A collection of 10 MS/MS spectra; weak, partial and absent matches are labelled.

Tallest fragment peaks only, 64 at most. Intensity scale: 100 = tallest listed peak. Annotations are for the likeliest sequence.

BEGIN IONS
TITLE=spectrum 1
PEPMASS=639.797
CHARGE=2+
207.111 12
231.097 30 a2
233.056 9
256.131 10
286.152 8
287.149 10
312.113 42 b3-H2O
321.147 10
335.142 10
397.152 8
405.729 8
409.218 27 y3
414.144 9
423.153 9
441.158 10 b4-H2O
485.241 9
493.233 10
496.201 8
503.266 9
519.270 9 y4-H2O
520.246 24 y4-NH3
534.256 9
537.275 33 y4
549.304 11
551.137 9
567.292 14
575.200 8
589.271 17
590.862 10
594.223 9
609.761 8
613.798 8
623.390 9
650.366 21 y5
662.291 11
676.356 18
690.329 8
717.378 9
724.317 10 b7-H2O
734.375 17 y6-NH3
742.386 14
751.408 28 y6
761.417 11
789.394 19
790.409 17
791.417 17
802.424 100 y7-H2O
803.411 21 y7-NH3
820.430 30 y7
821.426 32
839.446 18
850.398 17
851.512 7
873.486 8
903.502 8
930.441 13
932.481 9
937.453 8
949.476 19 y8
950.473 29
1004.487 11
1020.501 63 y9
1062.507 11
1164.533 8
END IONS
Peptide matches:
* EEAES(-18.01)TLQSFR: medium, 80%
* EEAE(-18.01)STLQSFR: very low, 5%
The doubt is over which residue is modified.
Organism: Mus musculus

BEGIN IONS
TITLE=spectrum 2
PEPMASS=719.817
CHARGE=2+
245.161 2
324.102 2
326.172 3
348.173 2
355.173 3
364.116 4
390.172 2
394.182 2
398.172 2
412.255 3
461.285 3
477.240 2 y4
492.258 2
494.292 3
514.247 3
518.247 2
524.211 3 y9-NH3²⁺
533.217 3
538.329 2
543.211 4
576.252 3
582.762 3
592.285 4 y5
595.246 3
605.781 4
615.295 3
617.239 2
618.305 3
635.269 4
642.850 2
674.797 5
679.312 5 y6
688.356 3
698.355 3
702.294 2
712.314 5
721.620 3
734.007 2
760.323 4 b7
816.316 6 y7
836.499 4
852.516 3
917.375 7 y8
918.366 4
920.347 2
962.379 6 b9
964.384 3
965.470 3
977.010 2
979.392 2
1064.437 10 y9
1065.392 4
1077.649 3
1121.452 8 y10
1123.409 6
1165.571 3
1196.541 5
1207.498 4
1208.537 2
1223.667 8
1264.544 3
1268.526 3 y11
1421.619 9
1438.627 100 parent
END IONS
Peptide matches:
* GIFGFTDSDC(+57.02)IGK + a sodium ion in place of a proton (+21.982 Da) (site open): fairly high, 90%
Organism: Mus musculus

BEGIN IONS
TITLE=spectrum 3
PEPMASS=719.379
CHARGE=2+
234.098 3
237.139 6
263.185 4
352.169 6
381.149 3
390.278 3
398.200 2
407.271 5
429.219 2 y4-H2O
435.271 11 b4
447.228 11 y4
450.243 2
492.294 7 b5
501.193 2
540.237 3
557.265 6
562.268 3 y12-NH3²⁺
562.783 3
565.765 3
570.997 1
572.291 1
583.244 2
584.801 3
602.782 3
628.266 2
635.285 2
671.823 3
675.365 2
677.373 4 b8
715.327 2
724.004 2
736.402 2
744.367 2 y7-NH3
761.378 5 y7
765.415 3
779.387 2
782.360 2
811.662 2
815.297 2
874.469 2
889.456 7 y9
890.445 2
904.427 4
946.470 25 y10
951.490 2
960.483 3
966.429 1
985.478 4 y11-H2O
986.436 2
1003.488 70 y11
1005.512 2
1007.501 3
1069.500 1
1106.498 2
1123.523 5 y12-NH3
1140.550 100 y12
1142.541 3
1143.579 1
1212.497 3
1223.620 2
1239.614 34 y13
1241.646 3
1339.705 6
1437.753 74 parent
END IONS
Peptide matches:
* VVVHGGGASNISANR: high, 99%
Molecular formula: C59H100N22O20; Explained intensity: 74%; Bond coverage: 7 of 14; Organism: Mus musculus; Termini: one end was not made by the enzyme

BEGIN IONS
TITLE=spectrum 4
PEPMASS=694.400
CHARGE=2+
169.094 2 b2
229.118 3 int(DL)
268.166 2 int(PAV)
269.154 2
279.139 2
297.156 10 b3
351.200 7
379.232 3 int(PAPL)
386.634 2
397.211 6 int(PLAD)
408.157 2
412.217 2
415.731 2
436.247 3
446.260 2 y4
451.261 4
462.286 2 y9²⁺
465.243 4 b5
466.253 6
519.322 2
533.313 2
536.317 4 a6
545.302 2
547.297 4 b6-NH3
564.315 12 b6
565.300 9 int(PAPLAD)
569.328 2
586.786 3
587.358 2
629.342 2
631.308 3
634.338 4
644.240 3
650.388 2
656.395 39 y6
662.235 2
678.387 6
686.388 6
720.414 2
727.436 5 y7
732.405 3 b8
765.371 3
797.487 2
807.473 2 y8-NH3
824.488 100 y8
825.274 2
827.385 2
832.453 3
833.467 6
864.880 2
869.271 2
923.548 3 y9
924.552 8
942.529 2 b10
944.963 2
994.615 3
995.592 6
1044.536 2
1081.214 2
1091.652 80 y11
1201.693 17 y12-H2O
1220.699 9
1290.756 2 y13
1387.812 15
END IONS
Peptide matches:
* PAQPAVPAPLADLK: high, 99%
Molecular formula: C64H106N16O18; Explained intensity: 69%; Bond coverage: 8 of 13; Organism: Mus musculus; Termini: one end was not made by the enzyme

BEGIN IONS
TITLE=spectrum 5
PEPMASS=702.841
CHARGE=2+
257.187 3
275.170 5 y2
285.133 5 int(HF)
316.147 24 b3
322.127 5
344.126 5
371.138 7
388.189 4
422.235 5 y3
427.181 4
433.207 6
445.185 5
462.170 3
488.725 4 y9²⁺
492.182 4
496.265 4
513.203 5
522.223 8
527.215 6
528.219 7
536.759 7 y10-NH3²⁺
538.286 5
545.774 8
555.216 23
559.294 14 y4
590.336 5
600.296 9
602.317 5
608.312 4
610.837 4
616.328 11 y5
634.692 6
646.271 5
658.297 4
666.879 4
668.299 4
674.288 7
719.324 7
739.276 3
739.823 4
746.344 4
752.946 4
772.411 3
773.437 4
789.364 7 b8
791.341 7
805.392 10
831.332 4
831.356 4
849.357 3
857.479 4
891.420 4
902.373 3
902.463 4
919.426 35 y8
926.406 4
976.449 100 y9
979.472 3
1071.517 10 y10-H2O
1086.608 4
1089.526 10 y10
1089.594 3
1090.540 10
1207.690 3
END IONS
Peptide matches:
* SDIIGDTSGHFQK: high, 99%
Molecular formula: C60H93N17O22; Explained intensity: 47%; Bond coverage: 7 of 12; Termini: one end was not made by the enzyme

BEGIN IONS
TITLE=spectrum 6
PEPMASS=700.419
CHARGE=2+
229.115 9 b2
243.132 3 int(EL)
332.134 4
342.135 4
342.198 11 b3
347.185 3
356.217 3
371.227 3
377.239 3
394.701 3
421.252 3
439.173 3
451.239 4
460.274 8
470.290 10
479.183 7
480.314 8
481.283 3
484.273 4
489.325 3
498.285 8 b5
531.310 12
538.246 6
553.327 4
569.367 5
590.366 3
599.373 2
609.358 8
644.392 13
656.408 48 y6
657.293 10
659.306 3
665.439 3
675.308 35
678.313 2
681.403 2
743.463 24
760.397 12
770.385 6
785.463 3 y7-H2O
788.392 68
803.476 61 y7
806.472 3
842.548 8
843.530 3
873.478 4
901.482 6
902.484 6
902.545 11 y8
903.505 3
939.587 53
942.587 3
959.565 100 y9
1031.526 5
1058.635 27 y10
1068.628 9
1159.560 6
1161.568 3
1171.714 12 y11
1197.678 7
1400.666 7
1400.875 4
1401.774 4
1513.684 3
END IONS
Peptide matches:
* VELVGVFPTLIGR: high, 99%
Molecular formula: C66H110N16O17; Explained intensity: 40%; Bond coverage: 6 of 12; Organism: Mus musculus; Termini: one end was not made by the enzyme

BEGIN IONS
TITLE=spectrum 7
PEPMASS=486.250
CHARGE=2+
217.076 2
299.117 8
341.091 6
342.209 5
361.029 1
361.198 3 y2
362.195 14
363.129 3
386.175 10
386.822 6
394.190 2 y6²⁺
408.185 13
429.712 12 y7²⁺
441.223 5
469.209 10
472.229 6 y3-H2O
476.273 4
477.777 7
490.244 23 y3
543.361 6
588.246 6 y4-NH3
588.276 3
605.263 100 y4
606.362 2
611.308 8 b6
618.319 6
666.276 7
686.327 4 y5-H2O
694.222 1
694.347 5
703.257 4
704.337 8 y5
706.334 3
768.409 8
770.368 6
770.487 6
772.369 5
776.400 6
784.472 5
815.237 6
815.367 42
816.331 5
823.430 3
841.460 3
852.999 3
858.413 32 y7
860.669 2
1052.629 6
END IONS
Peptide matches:
* LAT(-18.01)VDEWR: fairly high, 90%
Molecular formula: C44H66N12O13; Explained intensity: 47%; Bond coverage: 6 of 7; Organism: Mus musculus

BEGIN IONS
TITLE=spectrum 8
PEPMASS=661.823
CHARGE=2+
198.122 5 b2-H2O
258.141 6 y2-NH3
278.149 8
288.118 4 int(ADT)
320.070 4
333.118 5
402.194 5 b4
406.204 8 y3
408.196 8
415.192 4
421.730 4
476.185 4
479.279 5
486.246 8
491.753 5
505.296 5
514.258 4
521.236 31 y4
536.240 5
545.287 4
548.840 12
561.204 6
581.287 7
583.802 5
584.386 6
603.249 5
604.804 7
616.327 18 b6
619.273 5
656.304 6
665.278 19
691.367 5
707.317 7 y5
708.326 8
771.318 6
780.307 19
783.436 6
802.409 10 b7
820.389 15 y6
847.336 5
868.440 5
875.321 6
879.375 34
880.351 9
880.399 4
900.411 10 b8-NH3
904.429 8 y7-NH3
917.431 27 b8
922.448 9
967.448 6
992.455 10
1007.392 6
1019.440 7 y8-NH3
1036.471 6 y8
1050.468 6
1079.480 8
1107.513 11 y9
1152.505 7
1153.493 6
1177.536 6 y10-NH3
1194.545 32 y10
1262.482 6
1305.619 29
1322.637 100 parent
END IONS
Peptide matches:
* KSADTLWN(+0.98)MQK: high, 99%
Molecular formula: C57H91N15O19S; Explained intensity: 47%; Bond coverage: 8 of 10; Organism: Mus musculus

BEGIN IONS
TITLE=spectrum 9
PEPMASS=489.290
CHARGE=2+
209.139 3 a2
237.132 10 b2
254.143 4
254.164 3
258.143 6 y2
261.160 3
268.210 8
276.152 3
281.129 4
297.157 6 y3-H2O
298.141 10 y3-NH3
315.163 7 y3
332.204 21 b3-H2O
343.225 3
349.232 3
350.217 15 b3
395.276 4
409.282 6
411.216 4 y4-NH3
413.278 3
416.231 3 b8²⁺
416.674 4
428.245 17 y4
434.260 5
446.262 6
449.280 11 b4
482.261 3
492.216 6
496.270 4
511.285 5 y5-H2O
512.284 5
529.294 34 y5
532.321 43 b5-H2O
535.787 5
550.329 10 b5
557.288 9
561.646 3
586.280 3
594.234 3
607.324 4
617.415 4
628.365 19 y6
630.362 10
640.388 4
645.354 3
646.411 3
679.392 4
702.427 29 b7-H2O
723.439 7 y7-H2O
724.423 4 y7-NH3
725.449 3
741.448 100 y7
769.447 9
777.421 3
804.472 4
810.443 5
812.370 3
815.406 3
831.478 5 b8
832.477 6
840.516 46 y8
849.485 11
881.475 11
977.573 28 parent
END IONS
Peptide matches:
* HVLVTLGE(-18.01)K: low, 40%
* HVLVT(-18.01)LGEK: very low, 10%
The doubt is over which residue is modified.

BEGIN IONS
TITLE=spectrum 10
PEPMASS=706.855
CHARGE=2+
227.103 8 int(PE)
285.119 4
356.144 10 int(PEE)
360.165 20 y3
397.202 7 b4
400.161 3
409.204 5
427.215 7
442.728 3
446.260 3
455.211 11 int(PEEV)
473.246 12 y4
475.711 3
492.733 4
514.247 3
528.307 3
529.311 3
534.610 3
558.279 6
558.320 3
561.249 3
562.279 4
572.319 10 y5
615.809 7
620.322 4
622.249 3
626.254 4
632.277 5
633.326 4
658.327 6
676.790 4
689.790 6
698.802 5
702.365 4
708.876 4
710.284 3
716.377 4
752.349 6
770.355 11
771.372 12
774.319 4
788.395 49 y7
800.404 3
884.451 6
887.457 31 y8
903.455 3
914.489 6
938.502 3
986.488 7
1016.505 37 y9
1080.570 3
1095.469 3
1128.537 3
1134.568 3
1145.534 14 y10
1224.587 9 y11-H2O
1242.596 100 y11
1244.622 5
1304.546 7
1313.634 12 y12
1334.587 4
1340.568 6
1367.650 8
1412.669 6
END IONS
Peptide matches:
* VAPEEVSEVIFGH: high, 99%
Molecular formula: C64H97N15O21; Explained intensity: 59%; Bond coverage: 9 of 12; Termini: one end was not made by the enzyme

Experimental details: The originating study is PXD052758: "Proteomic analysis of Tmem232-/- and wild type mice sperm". Taxon: Mus musculus. The digesting enzyme was trypsin. MS/MS acquired on timsTOF Pro. Fragment peaks have been charge-reduced to 1+ wherever their charge could be determined.